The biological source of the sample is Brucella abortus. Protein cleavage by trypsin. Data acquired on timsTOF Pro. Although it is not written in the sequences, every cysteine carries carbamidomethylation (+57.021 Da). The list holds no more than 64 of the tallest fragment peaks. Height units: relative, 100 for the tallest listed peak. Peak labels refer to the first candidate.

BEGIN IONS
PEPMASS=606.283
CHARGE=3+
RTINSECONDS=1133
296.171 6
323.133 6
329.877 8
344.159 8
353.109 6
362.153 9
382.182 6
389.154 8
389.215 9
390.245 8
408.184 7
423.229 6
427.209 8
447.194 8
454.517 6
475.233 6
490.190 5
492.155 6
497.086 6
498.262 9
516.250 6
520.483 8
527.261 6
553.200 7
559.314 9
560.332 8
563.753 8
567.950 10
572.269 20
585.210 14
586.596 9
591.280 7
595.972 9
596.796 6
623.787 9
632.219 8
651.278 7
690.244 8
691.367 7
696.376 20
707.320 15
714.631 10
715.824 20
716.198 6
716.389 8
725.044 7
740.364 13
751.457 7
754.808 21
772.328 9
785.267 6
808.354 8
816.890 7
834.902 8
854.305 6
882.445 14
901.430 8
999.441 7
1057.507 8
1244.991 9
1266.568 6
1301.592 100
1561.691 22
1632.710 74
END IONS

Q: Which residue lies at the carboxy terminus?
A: Lysine (K)

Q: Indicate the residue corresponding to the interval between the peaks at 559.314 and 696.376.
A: gap=137.062; residue=histidine (H); residue mass=137.059

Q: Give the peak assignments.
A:
389.215: y4
559.314: y6
696.376: y7
882.445: y9
572.269: y11++
1301.592: y13
715.824: y14++
1561.691: y15
1632.710: y16
516.250: b5
563.753: y11-NH3++
707.320: y14-NH3++
772.328: y15-H2O++
808.354: y16-NH3++

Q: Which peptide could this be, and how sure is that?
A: AIAMEGTCTGEHGIGQGK
ID confidence: high